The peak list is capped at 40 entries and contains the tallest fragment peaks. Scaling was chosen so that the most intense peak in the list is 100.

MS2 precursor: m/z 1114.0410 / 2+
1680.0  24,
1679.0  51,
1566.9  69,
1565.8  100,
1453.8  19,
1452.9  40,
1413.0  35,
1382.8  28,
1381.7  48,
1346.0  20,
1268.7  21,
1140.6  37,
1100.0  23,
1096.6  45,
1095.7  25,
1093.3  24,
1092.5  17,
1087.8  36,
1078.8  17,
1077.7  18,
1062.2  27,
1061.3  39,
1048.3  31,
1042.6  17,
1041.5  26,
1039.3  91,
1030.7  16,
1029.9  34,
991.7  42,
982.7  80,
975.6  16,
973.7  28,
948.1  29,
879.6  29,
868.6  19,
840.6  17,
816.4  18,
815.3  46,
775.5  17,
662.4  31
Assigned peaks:
662.4 y6
775.5 y7 +I
1087.8 y10 +QIA
1413.0 y13 +PEV
815.3 b8
1041.5 b10 +PE
1140.6 b11 +V
1268.7 b12 +Q
1381.7 b13 +I
1452.9 b14 +A
1565.8 b15 +I
1679.0 b16 +L
948.1 b18++ +TD
991.7 b19++ +S
1048.3 b20++ +I
816.4 b8 M+1
1042.6 b10 M+1
1382.8 b13 M+1
1453.8 b14 M+1
1566.9 b15 M+1
1680.0 b16 M+1
Candidate: THESDTGSPEVQIAILTDSIN (99%)
Molecular formula: C93H151N25O38; Monoisotopic mass: 2226.0652 Da; Error: +1.0 ppm; Intensity explained: 57%; Bonds covered: 11 of 20; Protein's organism: Bacillus subtilis; Cleavage: one end was not made by the enzyme; Order not shown by the fragments: T1-S8, P9-E10, T17-D18

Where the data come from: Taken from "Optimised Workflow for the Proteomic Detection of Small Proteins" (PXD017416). Source species: Bacillus subtilis subsp. subtilis str. 168. Sample details: strain: 168 trp+; material: cells (intracellular proteins); extract: Lys-C digest; method: LTQ Orbitrap Elite, CID. Which fragmentation method? CID. Fragments were measured at unit resolution, so match them within 0.5 m/z.